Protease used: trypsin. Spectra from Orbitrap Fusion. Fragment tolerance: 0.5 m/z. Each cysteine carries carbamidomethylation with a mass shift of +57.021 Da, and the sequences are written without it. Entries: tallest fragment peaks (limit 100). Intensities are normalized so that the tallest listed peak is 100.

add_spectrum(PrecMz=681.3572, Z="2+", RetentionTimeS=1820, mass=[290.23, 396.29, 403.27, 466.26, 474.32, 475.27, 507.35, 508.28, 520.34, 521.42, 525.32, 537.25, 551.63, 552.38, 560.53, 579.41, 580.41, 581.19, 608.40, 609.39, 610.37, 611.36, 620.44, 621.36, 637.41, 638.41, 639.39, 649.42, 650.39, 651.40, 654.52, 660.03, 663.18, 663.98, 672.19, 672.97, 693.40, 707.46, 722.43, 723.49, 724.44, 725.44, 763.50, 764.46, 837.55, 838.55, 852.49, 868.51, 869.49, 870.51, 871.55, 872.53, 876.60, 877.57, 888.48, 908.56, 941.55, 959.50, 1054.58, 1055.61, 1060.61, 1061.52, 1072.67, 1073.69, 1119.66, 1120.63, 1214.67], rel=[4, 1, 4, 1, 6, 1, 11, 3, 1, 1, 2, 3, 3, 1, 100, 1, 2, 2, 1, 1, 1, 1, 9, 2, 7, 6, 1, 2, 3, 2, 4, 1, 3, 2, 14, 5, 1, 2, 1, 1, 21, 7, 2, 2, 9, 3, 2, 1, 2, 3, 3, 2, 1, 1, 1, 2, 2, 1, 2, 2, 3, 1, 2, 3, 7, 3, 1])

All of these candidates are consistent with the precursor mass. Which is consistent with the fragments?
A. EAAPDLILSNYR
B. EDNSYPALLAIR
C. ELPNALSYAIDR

C

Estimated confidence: confident
Fragment matches: 290.23 y2, 403.27 y3, 474.32 y4, 637.41 y5, 724.44 y6, 837.55 y7, 1119.66 y10, 560.53 y10++, 525.32 b5, 638.41 b6, 725.44 b7, 507.35 b5-H2O, 620.44 b6-H2O, 870.51 b8-H2O, 941.55 b9-H2O, 1054.58 b10-H2O, 672.19 prec-H2O++, 475.27 y4 iso1, 639.39 b6 iso1, 838.55 y7 iso1, 1120.63 y10 iso1